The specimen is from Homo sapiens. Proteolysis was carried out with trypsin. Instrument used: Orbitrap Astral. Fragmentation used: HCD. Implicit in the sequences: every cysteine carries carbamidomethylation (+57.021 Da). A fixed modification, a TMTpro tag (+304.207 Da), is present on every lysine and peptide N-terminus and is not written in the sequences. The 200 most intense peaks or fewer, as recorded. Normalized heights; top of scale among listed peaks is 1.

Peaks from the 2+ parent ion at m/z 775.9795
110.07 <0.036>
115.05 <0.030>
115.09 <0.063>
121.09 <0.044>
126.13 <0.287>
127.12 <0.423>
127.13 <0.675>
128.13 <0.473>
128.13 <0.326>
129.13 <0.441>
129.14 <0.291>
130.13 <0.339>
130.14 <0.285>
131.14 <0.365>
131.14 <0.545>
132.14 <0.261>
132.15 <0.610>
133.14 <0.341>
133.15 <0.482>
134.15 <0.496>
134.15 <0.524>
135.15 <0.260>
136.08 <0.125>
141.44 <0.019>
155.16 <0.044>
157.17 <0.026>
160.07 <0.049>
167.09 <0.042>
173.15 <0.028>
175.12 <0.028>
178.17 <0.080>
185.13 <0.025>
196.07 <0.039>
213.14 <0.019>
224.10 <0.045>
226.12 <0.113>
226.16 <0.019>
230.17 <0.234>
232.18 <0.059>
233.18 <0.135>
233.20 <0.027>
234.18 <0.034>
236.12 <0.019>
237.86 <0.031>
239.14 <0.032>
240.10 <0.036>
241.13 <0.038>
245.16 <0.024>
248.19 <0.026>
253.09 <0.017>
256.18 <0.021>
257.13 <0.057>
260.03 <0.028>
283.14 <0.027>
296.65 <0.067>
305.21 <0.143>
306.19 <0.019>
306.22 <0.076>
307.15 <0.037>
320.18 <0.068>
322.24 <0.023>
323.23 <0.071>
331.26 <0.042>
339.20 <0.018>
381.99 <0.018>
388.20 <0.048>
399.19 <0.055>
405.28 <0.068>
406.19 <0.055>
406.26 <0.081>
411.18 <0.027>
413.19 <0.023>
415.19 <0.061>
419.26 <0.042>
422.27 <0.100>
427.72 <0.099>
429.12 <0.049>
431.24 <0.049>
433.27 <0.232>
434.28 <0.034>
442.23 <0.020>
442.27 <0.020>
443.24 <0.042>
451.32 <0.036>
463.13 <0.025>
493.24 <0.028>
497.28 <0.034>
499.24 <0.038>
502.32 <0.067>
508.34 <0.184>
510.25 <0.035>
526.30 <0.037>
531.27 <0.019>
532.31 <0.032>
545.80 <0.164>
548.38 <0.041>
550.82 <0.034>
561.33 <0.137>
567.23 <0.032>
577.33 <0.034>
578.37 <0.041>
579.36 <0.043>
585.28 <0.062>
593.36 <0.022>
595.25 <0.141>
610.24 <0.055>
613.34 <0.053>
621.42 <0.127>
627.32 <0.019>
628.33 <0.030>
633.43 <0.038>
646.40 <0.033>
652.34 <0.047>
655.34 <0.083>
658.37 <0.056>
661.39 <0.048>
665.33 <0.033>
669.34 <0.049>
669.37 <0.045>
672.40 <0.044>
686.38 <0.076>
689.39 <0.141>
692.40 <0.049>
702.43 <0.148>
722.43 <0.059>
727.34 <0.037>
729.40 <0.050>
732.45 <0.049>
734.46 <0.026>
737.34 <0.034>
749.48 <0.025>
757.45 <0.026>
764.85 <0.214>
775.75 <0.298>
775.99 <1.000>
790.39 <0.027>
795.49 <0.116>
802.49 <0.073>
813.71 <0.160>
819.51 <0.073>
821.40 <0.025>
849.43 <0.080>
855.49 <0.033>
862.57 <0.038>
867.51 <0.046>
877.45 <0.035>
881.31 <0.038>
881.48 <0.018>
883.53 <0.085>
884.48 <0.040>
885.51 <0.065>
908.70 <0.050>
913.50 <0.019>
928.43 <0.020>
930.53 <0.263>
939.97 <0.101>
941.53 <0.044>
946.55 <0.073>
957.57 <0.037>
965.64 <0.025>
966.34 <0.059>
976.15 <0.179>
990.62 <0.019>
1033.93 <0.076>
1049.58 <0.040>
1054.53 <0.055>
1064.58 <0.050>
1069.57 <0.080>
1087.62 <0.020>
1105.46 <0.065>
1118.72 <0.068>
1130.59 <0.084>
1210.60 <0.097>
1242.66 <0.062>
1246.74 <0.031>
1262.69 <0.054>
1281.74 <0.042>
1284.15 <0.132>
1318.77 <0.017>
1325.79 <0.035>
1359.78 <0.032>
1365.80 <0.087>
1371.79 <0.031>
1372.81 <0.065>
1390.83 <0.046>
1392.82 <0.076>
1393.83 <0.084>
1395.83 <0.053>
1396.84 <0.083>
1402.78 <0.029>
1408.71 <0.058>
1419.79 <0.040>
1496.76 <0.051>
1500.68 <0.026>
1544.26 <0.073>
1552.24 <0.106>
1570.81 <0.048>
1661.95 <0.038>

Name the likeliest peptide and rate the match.
  QQQLQLGK (98%)

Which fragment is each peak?
126.13 reporter; 127.12 reporter; 127.13 reporter; 128.13 reporter; 128.13 reporter; 129.13 reporter; 129.14 reporter; 130.13 reporter; 130.14 reporter; 131.14 reporter; 131.14 reporter; 132.14 reporter; 132.15 reporter; 133.14 reporter; 133.15 reporter; 134.15 reporter; 134.15 reporter; 135.15 reporter; 305.21 cleaved tag; 405.28 a1; 433.27 b1; 434.28 b1 13C; 451.32 y1; 508.34 y2; 561.33 b2; 621.42 y3; 661.39 a3; 689.39 b3; 732.45 y4-17; 749.48 y4; 862.57 y5; 913.50 b5-17; 930.53 b5; 990.62 y6

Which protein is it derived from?
Histone deacetylase 5 (HDAC5, Q9UQL6), residues 526 to 533.

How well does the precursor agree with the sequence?
Error in ppm: +0.5 (calculated m/z 775.9791).

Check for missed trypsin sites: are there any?
No missed sites.